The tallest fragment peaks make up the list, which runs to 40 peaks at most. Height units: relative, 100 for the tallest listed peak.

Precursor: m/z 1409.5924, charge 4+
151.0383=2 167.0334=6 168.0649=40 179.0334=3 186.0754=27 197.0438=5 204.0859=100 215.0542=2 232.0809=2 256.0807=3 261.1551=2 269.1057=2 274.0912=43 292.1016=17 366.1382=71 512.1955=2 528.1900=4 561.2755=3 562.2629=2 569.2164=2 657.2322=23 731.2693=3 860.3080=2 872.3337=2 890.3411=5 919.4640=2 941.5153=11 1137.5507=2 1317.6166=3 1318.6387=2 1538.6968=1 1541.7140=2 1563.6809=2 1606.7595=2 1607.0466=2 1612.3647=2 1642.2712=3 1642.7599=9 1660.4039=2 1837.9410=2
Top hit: not identified

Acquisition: The protease used was trypsin. The fragments were produced by HCD.